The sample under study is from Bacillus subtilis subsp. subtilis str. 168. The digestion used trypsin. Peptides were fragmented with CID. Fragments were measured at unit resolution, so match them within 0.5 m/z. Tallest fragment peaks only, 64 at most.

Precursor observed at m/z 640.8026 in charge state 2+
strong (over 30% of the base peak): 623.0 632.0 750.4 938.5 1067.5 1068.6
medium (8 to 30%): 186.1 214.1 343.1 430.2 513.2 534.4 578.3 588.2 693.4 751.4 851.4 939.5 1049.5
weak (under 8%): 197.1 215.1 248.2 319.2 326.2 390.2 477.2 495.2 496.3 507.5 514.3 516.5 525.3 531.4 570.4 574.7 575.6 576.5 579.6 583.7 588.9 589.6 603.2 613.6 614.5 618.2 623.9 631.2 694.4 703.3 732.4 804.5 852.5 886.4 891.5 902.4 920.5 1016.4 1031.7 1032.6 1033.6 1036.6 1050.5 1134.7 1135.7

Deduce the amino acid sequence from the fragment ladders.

The precursor, m/z 640.8026 with charge state 2+, has neutral mass 1279.591 Da.

y ions: C-terminus first, starting mass water plus a proton (19.018):
y2 248.2: +229.2 = perhaps D + N, or K/Q + T (order unknown)
y3 319.2: +71.0 = A
y4 390.2: +71.0 = A
y5 477.2: +87.0 = S
y6 578.3: +101.1 = T
y7 693.4: +115.1 = D
y8 750.4: +57.0 = G
y9 851.4: +101.0 = T
y10 938.5: +87.1 = S
y11 1067.5: +129.0 = E
Last y ion to MH+: 213.1 = perhaps G + R, or N + V (order unknown)

b series, read from the N-terminus, starting from a proton (1.007):
b2 214.1: +213.1 = perhaps G + R, or N + V (order unknown)
b3 343.1: +129.0 = E
b4 430.2: +87.1 = S
b5 531.4: +101.2 = T
b6 588.2: +56.8 = G
b7 703.3: +115.1 = D
b8 804.5: +101.2 = T
b9 891.5: +87.0 = S
b11 1033.6: +142.1 = possibly A + A
Last b ion to MH+ minus water: 229.0 = perhaps D + N, or K/Q + T (order unknown)

Together the steps give [gap 213.1]ESTGDTSAA[gap 229.2], with each open stretch written as its mass.

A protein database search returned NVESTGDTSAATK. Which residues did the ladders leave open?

NV weighs 213.111, for the gap of 213.1.
TK weighs 229.143, for the gap of 229.2.
Calculated mass 1279.589 Da; observed 1279.591 Da.

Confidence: near certain, 99%
Fragment assignments:
- a2, 186.1
- b2-NH3, 197.1
- b2, 214.1
- y2, 248.2
- y3, 319.2
- b3-NH3, 326.2
- b3, 343.1
- y4, 390.2
- b4, 430.2
- y5, 477.2
- b5-H2O, 513.2
- b5, 531.4
- y11²⁺, 534.4
- y6, 578.3
- b6, 588.2
- prec-H2O²⁺, 632.0
- y7, 693.4
- y7+i, 694.4
- b7, 703.3
- y8-H2O, 732.4
- y8, 750.4
- y8+i, 751.4
- b8, 804.5
- y9, 851.4
- y9+i, 852.5
- b9, 891.5
- y10-H2O, 920.5
- y10, 938.5
- y10+i, 939.5
- b11-NH3, 1016.4
- b11, 1033.6
- y11-H2O, 1049.5
- y11, 1067.5
- y11+i, 1068.6